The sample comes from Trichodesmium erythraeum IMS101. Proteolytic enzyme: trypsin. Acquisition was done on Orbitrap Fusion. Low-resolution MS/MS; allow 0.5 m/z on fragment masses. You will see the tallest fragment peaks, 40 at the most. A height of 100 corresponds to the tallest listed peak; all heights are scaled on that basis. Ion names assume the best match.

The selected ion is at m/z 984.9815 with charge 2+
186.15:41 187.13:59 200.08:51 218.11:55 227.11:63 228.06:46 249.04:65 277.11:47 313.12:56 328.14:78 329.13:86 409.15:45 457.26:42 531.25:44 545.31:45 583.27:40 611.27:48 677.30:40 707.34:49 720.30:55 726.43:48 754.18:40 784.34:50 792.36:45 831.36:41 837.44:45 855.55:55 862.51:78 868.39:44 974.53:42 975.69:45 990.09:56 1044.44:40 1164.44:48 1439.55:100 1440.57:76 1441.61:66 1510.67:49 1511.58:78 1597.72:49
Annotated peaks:
ion	m/z
y(2) +AK	218.11
b(2) +FE	277.11
b(11)	1439.55
b(12) +A	1510.67
y(2)-H2O	200.08
y(3)-H2O	328.14
a(2)	249.04
precursor-H2O²⁺	975.69
b(11) isotope	1440.57
Assignment: FEDEEIREYLDAIQAK
Estimated confidence: 90%
Runners-up: n/a
PTMs: none
Chemical formula: C87H133N21O31
Calculated monoisotopic mass: 1967.9476 Da
Error: +0.4 ppm
Intensity explained: 26%
Bonds covered: 4 of 15
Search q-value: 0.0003
Organism: Trichodesmium erythraeum